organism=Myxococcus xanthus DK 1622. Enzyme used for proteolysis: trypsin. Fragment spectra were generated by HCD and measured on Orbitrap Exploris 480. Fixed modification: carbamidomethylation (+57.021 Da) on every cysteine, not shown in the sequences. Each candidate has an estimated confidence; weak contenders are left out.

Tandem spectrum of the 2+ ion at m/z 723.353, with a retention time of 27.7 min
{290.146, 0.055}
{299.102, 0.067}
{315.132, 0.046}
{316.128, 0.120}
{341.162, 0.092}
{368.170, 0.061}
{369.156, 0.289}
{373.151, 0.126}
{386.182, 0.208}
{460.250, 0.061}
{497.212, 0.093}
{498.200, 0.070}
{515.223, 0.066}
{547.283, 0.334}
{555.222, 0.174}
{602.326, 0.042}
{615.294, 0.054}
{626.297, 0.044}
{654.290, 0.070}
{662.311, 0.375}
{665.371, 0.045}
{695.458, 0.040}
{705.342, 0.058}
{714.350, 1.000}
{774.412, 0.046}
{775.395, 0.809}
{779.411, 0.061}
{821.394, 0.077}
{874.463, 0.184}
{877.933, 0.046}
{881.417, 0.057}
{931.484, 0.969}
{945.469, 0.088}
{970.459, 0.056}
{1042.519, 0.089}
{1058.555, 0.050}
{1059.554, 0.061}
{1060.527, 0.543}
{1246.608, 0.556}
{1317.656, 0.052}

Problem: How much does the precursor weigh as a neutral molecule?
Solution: The calculation (m/z − 1.00728) × 2 returns 1444.691 Da.

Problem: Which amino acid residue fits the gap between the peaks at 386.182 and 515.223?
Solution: For a gap of 129.041, the match is glutamate (E), with residue mass 129.043.

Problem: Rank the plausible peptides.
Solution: QAWEGVLN[Deamidated]SAVDR [confident, 99%]

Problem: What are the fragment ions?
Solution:
y2 290.15
WE internal 316.13
b3-H2O 368.17
b3-NH3 369.16
WEG internal 373.15
b3 386.18
y4 460.25
b4-H2O 497.21
b4-NH3 498.20
b4 515.22
y5 547.28
b5-NH3 555.22
y11-NH3 2+ 615.29
b6-NH3 654.29
y6 662.31
p-H2O 2+ 714.35
y7 775.40
y8 874.46
b8-H2O 881.42
y9 931.48
y10-H2O 1042.52
y10 1060.53
y11 1246.61

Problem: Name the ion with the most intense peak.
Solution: What appears at m/z 714.350 is p-H2O 2+, namely the whole peptide after loss of water.

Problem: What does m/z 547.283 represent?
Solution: The ion y5 gives the peak at m/z 547.283; it corresponds to the last 5 residues (SAVDR), charge 1+.

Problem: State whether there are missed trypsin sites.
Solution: Zero missed sites.